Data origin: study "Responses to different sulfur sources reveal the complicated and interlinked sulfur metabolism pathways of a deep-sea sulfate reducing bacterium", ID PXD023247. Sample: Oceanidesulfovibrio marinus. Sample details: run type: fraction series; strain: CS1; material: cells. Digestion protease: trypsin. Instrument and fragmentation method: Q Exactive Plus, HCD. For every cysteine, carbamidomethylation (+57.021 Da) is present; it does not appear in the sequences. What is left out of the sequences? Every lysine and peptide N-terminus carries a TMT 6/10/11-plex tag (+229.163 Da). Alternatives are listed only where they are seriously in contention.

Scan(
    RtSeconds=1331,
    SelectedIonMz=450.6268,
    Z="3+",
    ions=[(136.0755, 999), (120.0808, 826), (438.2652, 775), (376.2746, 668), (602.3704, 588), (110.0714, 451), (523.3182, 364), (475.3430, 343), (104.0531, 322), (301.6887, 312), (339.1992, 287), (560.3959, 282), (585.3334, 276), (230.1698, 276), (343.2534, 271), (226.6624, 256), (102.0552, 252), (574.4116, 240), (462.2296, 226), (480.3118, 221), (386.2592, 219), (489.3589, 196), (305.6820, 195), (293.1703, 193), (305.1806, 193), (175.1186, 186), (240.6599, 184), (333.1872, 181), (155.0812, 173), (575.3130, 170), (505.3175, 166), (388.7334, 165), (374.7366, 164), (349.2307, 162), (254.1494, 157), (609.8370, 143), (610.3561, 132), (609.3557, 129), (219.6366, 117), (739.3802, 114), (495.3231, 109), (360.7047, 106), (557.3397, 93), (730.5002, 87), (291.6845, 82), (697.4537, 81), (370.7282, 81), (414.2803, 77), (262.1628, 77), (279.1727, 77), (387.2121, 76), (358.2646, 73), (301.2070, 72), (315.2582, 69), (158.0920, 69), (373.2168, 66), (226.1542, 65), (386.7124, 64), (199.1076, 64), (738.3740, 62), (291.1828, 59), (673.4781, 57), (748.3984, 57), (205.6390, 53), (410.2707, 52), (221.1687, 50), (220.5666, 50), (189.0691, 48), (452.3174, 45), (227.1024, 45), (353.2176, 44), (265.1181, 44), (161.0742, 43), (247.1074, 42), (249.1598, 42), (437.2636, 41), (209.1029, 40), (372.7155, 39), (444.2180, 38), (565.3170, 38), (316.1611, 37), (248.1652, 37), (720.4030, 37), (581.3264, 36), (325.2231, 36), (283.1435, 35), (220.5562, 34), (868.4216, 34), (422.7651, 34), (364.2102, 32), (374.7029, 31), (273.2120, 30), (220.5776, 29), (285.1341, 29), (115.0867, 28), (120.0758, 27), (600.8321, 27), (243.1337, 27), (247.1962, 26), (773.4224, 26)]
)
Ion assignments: 110.0714 imm. H, 230.1698 cleaved tag, 254.1494 internal-PGV, 262.1628 b3++, 339.1992 b5++, 353.2176 internal-PGVV, 358.2646 a2, 376.2746 y1, 386.2592 b2, 388.7334 b6++, 414.2803 y6++, 438.2652 b7++, 475.3430 y2, 495.3231 a3, 523.3182 b3, 574.4116 y3, 673.4781 y4, 730.5002 y5
Proposed peptide: GVHPGVVVK
Confidence: secure
Modifications: only the fixed ones | Formula: C57[13C]8H110N14[15N]2O14 | Mass error: -0.8 ppm | Bond coverage: 7 of 8 | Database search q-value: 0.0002 | Source protein: Ribosomal protein uS12 methylthiotransferase RimO (rimO, A0A6P1ZP16) | Protein positions: 441-449 | Organism: Oceanidesulfovibrio marinus
Apparently also in the isolation window: LHEYLESAR, 3+, precursor 449.58. Ions: 175.1186 y1, 333.1872 y3, 462.2296 y4, 480.3118 b2, 575.3130 y5, 609.3557 b3, 738.3740 y6